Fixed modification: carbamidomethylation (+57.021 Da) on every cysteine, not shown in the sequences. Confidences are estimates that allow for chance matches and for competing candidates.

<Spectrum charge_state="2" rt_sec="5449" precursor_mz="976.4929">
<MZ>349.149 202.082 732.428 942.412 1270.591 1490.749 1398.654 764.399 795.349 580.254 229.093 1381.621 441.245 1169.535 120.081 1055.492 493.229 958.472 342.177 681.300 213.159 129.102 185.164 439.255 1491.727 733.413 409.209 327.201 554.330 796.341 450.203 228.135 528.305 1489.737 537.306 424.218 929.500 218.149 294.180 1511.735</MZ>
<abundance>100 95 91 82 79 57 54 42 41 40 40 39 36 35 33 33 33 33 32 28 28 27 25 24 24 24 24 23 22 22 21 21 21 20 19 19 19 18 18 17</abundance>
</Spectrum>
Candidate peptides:
1. VLNNLQTNLFNTSSGSDK (0.99)
PTMs: none
Elemental formula: C82H134N24O31
Backbone bonds with an ion: 12 of 17
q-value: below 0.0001
Measured neutral mass: 1950.971 Da
Residues the ladder does not order: V1-L2, S14-K18
What each peak is:
| m/z | ion |
|---|---|
| 120.081 | imm F |
| 129.102 | y1-H2O |
| 185.164 | a2 |
| 213.159 | b2 |
| 228.135 | int. LN |
| 229.093 | int. NN |
| 327.201 | b3 |
| 342.177 | int. LNN |
| 424.218 | b4-NH3 |
| 441.245 | b4 |
| 493.229 | y5 |
| 537.306 | b5-NH3 |
| 554.330 | b5 |
| 580.254 | y6 |
| 681.300 | y7 |
| 795.349 | y8 |
| 942.412 | y9 |
| 1055.492 | y10 |
| 1169.535 | y11 |
| 1270.591 | y12 |
| 1381.621 | y13-NH3 |
| 1398.654 | y13 |
| 1511.735 | y14 |

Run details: Peptides were generated by digestion with trypsin. These are HCD spectra.